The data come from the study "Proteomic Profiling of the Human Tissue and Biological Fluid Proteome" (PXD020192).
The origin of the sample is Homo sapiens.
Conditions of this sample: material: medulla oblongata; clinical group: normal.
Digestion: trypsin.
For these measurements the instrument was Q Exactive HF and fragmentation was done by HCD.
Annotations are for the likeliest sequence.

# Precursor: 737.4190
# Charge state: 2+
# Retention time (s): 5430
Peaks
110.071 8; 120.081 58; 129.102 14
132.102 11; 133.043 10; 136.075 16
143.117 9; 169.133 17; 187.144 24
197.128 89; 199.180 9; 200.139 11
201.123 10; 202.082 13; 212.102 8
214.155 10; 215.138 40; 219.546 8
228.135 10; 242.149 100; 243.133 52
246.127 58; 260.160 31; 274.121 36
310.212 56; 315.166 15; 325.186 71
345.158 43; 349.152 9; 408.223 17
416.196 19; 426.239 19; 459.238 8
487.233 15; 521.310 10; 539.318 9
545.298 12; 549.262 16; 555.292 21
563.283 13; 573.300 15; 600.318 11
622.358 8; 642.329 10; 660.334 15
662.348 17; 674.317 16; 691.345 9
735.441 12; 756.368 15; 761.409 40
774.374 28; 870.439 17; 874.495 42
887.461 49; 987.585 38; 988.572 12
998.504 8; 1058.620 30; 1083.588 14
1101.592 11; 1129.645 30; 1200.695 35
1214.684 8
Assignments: [(242.15, "y2-H2O"), (197.13, "b2-H2O"), (325.19, "int(PVQ)"), (120.08, "immonium F"), (310.21, "b3-H2O"), (243.13, "y2-NH3"), (215.14, "b2"), (260.16, "y2"), (187.14, "a2"), (315.17, "int(SNL)"), (573.30, "int(PVQTF)"), (660.33, "int(PVQTFS)"), (1083.59, "b10-H2O"), (735.44, "b7-H2O"), (132.10, "y1"), (1101.59, "b10"), (349.15, "int(FSN)"), (1214.68, "b11")]
Call: ITIPVQTFSNLQI, 85%; alternatively none of these, 15%
Formula: C68H112N16O20
Theoretical neutral mass: 1472.8239 Da
Matched intensity: 42%
Species: Homo sapiens
Neutral mass: 1472.823 Da
Specificity: one end was not made by the enzyme
Residues whose order the peaks leave open: I1-T2, I3-N10